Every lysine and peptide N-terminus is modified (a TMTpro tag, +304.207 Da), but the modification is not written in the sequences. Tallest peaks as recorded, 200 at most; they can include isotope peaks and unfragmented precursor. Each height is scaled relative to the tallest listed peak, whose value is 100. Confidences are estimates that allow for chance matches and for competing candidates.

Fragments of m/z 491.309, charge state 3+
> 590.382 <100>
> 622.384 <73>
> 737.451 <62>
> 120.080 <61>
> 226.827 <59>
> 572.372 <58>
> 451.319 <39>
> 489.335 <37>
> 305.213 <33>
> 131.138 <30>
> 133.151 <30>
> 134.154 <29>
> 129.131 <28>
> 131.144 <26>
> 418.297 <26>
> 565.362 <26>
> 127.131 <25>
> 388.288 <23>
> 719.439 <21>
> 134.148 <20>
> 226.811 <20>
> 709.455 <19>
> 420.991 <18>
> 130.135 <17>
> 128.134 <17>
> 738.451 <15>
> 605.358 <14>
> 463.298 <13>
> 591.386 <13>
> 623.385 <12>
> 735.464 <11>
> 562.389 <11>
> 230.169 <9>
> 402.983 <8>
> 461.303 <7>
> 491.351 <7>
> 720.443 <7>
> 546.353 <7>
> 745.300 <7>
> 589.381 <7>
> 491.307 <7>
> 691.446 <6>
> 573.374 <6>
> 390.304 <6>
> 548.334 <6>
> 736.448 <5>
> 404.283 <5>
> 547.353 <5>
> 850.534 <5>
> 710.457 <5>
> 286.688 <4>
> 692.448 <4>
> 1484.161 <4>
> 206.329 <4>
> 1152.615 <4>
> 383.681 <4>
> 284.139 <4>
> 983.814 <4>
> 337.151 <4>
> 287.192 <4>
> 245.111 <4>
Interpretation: LATFLGNK [0.99]
Modifications: only the fixed ones
Molecular formula: C56[13C]14H116N12[15N]4O17
Backbone bonds with an ion: 7 of 7
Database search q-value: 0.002
From protein: Putative aminopeptidase (Bd0755, Q6MPT6)
Position in protein: 196-203
Taxon: Bdellovibrio bacteriovorus
Order not fixed by the main ion series: none
Matched peaks: 451.319 y1, 565.362 y2, 622.384 y3, 735.464 y4, 418.297 b1, 489.335 b2, 590.382 b3, 737.451 b4, 850.534 b5, 547.353 y2-H2O, 548.334 y2-NH3, 605.358 y3-NH3, 572.372 b3-H2O, 719.439 b4-H2O, 390.304 a1, 562.389 a3, 709.455 a4, 491.307 p^3+, 120.080 Imm-F, 305.213 whole tag, 127.131 reporter, 128.134 reporter, 129.131 reporter, 130.135 reporter, 131.138 reporter, 131.144 reporter, 133.151 reporter, 134.148 reporter, 134.154 reporter, 573.374 b3-H2O isotope, 591.386 b3 isotope, 623.385 y3 isotope, 710.457 a4 isotope, 720.443 b4-H2O isotope, 738.451 b4 isotope

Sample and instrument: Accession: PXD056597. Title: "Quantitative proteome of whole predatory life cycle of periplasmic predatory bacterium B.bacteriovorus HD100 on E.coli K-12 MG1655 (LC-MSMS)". The sample originates from Bdellovibrio bacteriovorus HD100. Conditions of this sample: strain: HD100 and K-12 MG1655; material: cell pellet; genotype: wild type; medium: Ca/HEPES buffer. Protease used: trypsin. Mass spectrometer: Orbitrap Fusion Lumos.